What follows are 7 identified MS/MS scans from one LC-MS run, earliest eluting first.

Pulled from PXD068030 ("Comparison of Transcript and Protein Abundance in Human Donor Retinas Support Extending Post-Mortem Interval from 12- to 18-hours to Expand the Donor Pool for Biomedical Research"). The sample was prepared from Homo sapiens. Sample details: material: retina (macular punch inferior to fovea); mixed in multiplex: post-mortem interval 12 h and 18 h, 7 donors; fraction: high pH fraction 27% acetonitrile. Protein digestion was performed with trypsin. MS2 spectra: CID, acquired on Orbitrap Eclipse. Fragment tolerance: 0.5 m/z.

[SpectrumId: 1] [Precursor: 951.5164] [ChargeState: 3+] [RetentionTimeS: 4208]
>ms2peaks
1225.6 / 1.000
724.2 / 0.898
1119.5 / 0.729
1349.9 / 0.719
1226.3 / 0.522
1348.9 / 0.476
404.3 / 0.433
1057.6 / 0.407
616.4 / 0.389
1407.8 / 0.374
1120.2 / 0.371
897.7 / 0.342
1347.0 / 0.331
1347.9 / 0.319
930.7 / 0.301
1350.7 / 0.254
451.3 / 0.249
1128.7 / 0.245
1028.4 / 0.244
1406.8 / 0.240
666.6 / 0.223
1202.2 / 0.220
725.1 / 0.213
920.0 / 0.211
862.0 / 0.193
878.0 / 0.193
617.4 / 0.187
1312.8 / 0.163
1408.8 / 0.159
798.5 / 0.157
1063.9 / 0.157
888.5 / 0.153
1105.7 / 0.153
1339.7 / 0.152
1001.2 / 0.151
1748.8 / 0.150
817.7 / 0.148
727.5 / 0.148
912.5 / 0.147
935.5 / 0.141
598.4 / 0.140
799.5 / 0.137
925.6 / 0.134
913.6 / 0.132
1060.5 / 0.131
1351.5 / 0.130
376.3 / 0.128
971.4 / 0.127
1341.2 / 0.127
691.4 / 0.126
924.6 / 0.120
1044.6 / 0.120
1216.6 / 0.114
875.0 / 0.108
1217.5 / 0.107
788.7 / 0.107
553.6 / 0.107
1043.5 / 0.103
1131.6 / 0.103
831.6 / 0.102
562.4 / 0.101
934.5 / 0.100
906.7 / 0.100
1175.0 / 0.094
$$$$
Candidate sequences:
  (tmtpro)-VPDGK(tmtpro)PEN(deam)EFAFNAEFK(tmtpro) (85%)
  (tmtpro)-VPDGK(tmtpro)PENEFAFN(deam)AEFK(tmtpro) (10%)
Matched intensity: 44%
Bonds covered: 13 of 16
Protein's organism: Homo sapiens
Precursor neutral mass: 2851.527 Da
Peak annotations (best match): y16(2+) 1225.6; b8(2+) 724.2; y14(2+) 1119.5; b1 404.3; b3 616.4; b11(2+) 897.7; y1 451.3; b13(2+) 1028.4; y9 1406.8; b7(2+) 666.6; b10(2+) 862.0; b3 iso1 617.4; y4 798.5; b14(2+) 1063.9; b11-H2O(2+) 888.5; b5 1105.7; y3 727.5; y5 912.5; y2 598.4; a1 376.3; b12(2+) 971.4; b9(2+) 788.7; b5(2+) 553.6

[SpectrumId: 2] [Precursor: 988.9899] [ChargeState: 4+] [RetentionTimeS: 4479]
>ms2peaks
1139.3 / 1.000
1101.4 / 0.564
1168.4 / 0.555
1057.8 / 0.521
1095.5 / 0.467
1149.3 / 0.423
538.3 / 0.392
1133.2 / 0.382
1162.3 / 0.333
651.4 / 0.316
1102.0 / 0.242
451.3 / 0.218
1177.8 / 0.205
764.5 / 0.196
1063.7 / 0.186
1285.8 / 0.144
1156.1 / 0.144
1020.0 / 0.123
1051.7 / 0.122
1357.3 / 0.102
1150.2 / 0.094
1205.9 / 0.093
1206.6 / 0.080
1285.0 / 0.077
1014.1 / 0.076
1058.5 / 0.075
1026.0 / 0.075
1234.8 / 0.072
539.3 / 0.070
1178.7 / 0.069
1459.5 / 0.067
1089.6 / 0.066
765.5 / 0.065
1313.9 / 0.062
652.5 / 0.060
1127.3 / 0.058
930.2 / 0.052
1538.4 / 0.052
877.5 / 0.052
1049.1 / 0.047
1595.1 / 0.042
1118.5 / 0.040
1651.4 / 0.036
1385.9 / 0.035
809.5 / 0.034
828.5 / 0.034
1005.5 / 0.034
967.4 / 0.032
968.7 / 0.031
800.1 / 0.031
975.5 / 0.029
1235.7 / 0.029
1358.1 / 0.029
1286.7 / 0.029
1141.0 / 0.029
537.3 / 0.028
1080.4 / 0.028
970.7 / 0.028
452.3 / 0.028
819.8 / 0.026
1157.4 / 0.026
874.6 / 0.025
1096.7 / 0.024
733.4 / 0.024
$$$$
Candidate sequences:
  (tmtpro)-ESESC(cam)DC(cam)LQGFQLTHSLGGGTGSGM(ox)GTLLISK(tmtpro) isolated at M+1 (85%)
  none of these (15%)
Matched intensity: 39%
Bonds covered: 15 of 31
Precursor neutral mass: 3951.930 Da (M+1 peak)
Peak annotations: y21(2+) 1168.4; b17(2+) 1149.3; y2 538.3; y3 651.4; y29(3+) 1102.0; y1 451.3; b18(2+) 1177.8; y4 764.5; b23(2+) 1357.3; b19(2+) 1205.9; b21(2+) 1285.0; b20(2+) 1234.8; y2 iso1 539.3; y4 iso1 765.5; y3 iso1 652.5; b27(2+) 1538.4; y5 877.5; b15(2+) 1049.1; b29(2+) 1651.4; b24(2+) 1385.9; y14(2+) 800.1; y1 iso1 452.3

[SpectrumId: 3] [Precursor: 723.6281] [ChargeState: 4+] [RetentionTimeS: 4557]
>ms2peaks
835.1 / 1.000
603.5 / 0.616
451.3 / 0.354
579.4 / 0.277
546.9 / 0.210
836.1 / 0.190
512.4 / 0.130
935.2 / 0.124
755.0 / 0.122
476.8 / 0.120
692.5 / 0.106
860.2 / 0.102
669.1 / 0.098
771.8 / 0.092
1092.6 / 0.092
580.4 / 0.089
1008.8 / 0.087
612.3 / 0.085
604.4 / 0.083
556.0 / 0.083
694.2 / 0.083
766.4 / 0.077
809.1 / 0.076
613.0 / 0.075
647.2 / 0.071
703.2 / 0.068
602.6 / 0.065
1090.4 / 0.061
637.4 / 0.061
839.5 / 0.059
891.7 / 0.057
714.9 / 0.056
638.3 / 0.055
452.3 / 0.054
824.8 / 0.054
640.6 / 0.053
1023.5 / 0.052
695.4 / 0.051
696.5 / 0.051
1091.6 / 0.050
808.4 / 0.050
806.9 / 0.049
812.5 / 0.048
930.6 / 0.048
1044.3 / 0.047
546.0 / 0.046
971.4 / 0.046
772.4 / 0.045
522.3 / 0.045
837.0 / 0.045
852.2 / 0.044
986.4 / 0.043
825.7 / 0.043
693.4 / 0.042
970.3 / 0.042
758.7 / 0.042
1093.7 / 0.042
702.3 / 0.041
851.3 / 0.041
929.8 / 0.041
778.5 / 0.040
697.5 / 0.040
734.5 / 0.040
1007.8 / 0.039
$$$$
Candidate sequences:
  (tmtpro)-QGEYGLASIC(cam)N(deam)GGGGASAMLIQK(tmtpro) (85%)
  none of these (15%)
Matched intensity: 46%
Bonds covered: 10 of 22
Protein's organism: Homo sapiens
Precursor neutral mass: 2890.483 Da
Peak annotations: y14(2+) 835.1; y1 451.3; y2 579.4; b7(2+) 512.4; y16(2+) 935.2; y13(2+) 755.0; b6(2+) 476.8; y3 692.5; y11(2+) 669.1; b8-H2O 1092.6; y2 iso1 580.4; y9(2+) or b9(2+) 612.3; b8(2+) 556.0; b5 839.5; y1 iso1 452.3; b7 1023.5; y3 iso1 693.4

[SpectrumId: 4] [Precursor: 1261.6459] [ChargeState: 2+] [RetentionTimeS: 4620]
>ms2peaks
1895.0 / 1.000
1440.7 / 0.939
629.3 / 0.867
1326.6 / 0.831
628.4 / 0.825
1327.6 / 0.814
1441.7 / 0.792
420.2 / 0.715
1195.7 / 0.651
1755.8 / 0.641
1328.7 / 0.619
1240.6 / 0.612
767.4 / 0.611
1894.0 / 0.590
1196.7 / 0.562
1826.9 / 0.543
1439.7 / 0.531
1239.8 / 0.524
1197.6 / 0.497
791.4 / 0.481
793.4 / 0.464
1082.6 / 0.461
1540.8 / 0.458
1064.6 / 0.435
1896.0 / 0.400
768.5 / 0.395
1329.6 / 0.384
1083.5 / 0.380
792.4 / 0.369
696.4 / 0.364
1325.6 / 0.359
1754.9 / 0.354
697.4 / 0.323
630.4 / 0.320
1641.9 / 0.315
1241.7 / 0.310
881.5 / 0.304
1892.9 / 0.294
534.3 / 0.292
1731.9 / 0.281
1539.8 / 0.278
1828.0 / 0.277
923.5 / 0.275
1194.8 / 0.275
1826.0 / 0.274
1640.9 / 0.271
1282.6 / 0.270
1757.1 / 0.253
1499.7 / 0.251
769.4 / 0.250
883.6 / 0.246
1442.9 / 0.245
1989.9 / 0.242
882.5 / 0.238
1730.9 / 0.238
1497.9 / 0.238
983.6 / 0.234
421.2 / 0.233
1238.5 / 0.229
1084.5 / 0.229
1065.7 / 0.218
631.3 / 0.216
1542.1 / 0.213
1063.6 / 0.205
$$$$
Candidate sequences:
  (tmtpro)-DLYAN(deam)TVLSGGSTM(ox)YPGIADR (90%)
Matched intensity: 57%
Bonds covered: 11 of 20
Protein's organism: Homo sapiens
Precursor neutral mass: 2521.277 Da
Peak annotations: b15 1895.0; y14 1440.7; y6 628.4; y13 1327.6; y14 iso1 1441.7; b1 420.2; b8 1195.7; y17 1755.8; y13 iso1 1328.7; y12 1240.6; b4 767.4; b8 iso1 1196.7; y18 1826.9; y7 791.4; b7 1082.6; b7-H2O 1064.6; b15 iso1 1896.0; b4 iso1 768.5; b7 iso1 1083.5; b3 696.4; y16 iso1 1641.9; y12 iso1 1241.7; b14 1731.9; y15 1539.8; y18 iso1 1828.0; y16 1640.9; b9 1282.6; y19 1989.9; b5 882.5; b6 983.6; b1 iso1 421.2

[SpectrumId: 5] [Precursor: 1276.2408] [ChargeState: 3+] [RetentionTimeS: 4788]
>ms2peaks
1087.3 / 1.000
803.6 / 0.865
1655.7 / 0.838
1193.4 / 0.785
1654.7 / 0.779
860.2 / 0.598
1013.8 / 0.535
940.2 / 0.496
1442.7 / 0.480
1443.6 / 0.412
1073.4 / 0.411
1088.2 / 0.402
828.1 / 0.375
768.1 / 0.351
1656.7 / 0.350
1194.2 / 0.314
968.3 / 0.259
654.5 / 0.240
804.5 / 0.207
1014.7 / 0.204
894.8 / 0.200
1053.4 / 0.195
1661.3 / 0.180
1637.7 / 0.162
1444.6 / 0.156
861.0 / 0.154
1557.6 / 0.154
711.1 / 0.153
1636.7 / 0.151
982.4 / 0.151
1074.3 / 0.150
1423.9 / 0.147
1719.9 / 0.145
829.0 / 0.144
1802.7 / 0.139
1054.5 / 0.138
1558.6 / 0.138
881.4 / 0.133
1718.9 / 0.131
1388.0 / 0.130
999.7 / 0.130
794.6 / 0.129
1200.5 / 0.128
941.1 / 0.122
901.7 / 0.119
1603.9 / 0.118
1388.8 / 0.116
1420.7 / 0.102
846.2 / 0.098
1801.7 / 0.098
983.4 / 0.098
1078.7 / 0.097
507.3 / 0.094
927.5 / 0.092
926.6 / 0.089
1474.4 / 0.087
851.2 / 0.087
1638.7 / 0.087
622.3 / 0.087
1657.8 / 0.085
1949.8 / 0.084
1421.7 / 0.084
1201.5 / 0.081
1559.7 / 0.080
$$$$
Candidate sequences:
  (tmtpro)-QTFTGHESDINAIC(cam)FFPN(deam)GNAFATGSDDATC(cam)R (95%)
Matched intensity: 68%
Bonds covered: 16 of 31
Protein's organism: Homo sapiens
Precursor neutral mass: 3825.701 Da
Peak annotations: b16(2+) 1087.3; b12(2+) 803.6; y16 iso1 1655.7; b18(2+) 1193.4; y16 1654.7; b13(2+) 860.2; b15(2+) 1013.8; b14(2+) 940.2; y14 1442.7; y14 iso1 1443.6; y16(2+) 828.1; b11(2+) 768.1; b9(2+) 654.5; y10 1053.4; y16-H2O iso1 1637.7; y15 1557.6; b10(2+) 711.1; y16-H2O 1636.7; y9 982.4; b13 iso1 1719.9; y10 iso1 1054.5; y15 iso1 1558.6; y8 881.4; b13 1718.9; b22(2+) 1388.0; y11 1200.5; y17(2+) 901.7; b10 1420.7; y17 1801.7; y9 iso1 983.4; y4 507.3; y5 622.3; b10 iso1 1421.7; y11 iso1 1201.5

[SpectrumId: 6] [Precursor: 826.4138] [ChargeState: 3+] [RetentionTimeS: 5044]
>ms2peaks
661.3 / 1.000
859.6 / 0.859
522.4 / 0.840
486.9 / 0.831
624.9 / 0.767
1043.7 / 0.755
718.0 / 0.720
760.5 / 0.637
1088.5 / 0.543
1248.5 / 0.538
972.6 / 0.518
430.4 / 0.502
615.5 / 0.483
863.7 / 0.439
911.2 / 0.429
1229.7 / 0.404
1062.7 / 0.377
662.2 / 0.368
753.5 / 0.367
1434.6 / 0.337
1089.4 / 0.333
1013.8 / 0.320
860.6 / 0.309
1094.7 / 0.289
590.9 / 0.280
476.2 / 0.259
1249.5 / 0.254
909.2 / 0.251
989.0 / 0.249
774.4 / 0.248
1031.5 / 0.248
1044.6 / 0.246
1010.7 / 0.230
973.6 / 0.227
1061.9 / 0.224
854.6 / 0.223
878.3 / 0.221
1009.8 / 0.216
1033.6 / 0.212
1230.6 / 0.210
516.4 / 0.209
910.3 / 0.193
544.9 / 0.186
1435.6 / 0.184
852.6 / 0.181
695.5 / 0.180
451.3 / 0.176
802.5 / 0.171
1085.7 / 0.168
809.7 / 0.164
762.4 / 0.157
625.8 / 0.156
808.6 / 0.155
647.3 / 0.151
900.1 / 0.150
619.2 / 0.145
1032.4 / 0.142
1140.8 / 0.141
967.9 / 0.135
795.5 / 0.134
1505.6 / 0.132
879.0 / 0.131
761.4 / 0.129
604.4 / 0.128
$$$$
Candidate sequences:
  (tmtpro)-DLGGIVLAN(deam)AC(cam)GPC(cam)IGQWDR (95%)
Matched intensity: 62%
Bonds covered: 12 of 19
Protein's organism: Homo sapiens
Precursor neutral mass: 2476.220 Da
Peak annotations: y5 661.3; b6 or y15(2+) 859.6; y10(2+) 624.9; b8 1043.7; y12(2+) 718.0; b5 760.5; y9 1088.5; y10 1248.5; b7 972.6; b10(2+) 615.5; b10 1229.7; y5 iso1 662.2; y13(2+) 753.5; y12 1434.6; y9 iso1 1089.4; b18(2+) 1094.7; y3 476.2; y10 iso1 1249.5; b15(2+) 909.2; y6 774.4; y8 1031.5; b8 iso1 1044.6; b7 iso1 973.6; b10 iso1 1230.6; y8(2+) 516.4; y9(2+) 544.9; y12 iso1 1435.6; b14(2+) 852.6; b11(2+) 695.5; b18-H2O(2+) 1085.7; b4 647.3; b15-H2O(2+) 900.1; y8 iso1 1032.4; y13 1505.6; b5 iso1 761.4; y4 604.4

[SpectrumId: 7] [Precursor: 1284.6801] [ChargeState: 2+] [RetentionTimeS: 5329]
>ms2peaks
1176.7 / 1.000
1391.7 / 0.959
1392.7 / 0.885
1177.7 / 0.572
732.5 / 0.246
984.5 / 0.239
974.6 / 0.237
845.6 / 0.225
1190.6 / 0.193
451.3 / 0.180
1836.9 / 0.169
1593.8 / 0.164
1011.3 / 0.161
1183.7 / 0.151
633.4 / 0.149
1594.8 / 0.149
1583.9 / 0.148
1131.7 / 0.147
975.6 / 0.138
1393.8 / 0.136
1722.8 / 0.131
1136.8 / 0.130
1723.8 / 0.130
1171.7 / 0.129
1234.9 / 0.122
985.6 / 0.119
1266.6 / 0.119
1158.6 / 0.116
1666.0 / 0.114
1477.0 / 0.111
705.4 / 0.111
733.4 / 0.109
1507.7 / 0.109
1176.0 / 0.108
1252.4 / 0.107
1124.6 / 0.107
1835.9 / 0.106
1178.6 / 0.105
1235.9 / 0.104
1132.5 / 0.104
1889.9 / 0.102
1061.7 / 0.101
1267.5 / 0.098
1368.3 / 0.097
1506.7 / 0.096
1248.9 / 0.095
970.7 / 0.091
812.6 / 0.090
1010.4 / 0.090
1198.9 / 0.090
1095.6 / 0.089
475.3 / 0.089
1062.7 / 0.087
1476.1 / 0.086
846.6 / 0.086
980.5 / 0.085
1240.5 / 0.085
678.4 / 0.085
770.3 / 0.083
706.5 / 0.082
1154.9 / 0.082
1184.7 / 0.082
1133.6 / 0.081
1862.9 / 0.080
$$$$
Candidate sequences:
  (tmtpro)-AVSAVLESDPYFGFEEAK(tmtpro) isolated at M+1 (99%)
Matched intensity: 64%
Bonds covered: 10 of 17
Protein's organism: Homo sapiens
Precursor neutral mass: 2567.346 Da (M+1 peak)
Peak annotations: b9 1176.7; y9 1391.7; y9 iso1 1392.7; b9 iso1 1177.7; b5 732.5; y6 984.5; b7 974.6; b6 845.6; y1 451.3; y11 1593.8; b4 633.4; y11 iso1 1594.8; b12 1583.9; y7 1131.7; b7 iso1 975.6; y12 1722.8; y12 iso1 1723.8; y6 iso1 985.6; b9-H2O 1158.6; b5 iso1 733.4; y10 iso1 1507.7; y13 1835.9; y7 iso1 1132.5; b8 1061.7; y10 1506.7; b2 475.3; b8 iso1 1062.7; b6 iso1 846.6